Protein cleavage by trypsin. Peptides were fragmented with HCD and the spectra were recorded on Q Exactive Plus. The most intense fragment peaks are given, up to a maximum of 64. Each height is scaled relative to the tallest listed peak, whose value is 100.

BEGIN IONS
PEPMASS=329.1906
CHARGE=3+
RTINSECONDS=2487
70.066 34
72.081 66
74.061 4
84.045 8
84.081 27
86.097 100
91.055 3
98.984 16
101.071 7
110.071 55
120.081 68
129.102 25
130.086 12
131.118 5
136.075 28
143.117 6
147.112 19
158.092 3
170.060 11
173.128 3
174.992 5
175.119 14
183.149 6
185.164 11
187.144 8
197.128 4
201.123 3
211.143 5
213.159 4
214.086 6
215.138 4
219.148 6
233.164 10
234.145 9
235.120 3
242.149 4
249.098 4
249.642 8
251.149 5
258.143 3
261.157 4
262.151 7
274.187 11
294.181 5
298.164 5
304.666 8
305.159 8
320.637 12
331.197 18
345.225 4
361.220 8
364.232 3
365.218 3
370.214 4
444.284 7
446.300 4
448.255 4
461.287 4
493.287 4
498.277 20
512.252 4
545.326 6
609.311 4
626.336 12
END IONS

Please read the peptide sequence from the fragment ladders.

Neutral precursor mass: 984.550 Da, from m/z 329.1906 at charge 3+.

y fragments, read from the C-terminus, starting with one water and one proton (19.018):
y1 175.119: +156.101 = R
y2 262.151: +87.032 = S
y3 361.220: +99.069 = V
y4 498.277: +137.057 = H
y5 626.336: +128.059 = Q
Last y ion to MH+: 359.22 = a gap (residues unknown)

What the steps support is [359.22 Da]QHVSR; they leave the rest open.

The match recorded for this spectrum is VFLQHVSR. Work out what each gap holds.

Gap 359.22 -> VFL (359.221)
Peptide mass: 984.550 Da (calculated).

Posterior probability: 99%
Labelled peaks:
V immonium: 72.081
Q-17 immonium: 84.045
L/I immonium: 86.097
Q immonium: 101.071
H immonium: 110.071
F immonium: 120.081
y1-17: 158.092
y1: 175.119
a2: 219.148
int(FL-28): 233.164
int(LQ): 242.149
y4^2: 249.642
int(FL): 261.157
y2: 262.151
b5-17^2: 304.666
y5-17^2: 305.159
y3: 361.220
y6^2: 370.214
y4: 498.277
y5-17: 609.311
y5: 626.336